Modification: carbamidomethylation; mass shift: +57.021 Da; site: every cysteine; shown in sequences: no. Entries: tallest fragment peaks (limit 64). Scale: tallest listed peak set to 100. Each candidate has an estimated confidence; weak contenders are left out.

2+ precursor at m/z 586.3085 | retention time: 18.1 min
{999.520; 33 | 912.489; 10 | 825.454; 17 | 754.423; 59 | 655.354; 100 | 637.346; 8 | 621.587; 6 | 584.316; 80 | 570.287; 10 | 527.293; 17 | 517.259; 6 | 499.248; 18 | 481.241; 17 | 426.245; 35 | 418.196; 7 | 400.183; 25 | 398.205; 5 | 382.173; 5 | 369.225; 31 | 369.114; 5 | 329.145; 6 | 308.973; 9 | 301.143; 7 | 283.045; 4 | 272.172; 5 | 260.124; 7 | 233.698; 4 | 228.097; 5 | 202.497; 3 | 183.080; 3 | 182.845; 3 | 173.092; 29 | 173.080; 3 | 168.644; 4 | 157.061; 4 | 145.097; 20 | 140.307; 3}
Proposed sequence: TASSAVAGTGPPR [0.99]
Modified residues: none | Elemental formula: C48H82N16O18 | Calculated monoisotopic mass: 1170.5993 Da | Source protein: Pre-mRNA-processing factor 40 homolog B (PRPF40B, Q6NWY9) | Location: 83-95 | Protein's organism: Homo sapiens
Ions assigned:
- y2, 272.172
- y3, 369.225
- y4, 426.245
- y5, 527.293
- y6, 584.316
- y7, 655.354
- y8, 754.423
- y9, 825.454
- y10, 912.489
- y11, 999.520
- b2, 173.092
- b3, 260.124
- b5, 418.196
- b6, 517.259
- y7-H2O, 637.346
- b4-H2O, 329.145
- b5-H2O, 400.183
- b6-H2O, 499.248
- b7-H2O, 570.287
- a2, 145.097

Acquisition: This one is from Homo sapiens. Tandem mass spectra were obtained by HCD.